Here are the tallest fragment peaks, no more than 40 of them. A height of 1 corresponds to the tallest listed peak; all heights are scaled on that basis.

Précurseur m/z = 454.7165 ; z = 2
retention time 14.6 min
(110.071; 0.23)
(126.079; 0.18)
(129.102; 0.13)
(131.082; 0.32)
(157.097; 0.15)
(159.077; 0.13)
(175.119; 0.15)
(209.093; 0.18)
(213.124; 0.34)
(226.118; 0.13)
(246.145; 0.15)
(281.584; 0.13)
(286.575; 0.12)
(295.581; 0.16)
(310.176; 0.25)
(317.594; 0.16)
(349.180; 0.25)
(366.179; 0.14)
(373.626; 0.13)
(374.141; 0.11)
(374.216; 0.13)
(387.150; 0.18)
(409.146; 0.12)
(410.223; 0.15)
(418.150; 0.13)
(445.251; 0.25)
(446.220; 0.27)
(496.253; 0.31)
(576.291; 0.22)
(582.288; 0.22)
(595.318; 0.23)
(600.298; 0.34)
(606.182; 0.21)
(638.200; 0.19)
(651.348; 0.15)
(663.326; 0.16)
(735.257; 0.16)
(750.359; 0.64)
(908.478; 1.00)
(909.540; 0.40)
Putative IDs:
  SASSMAAQR (99%)
Molecular formula: C34H61N13O14S
Theoretical neutral mass: 907.4182 Da
Precursor error: +0.3 ppm
Bond coverage: 6 of 8
Taxon: Homo sapiens
Residues whose order the peaks leave open: S1-A2, A7-Q8
Annotated peaks: 750.359 y7, 131.082 a2, 445.251 y4, 576.291 y5, 663.326 y6, 175.119 y1, 159.077 b2, 374.216 y3

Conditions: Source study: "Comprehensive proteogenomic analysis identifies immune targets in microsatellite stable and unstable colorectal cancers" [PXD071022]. In terms of species, the sample is from Homo sapiens. The peptides under study were measured in the absence of a protease digestion step. MS/MS acquired on Orbitrap Ascend.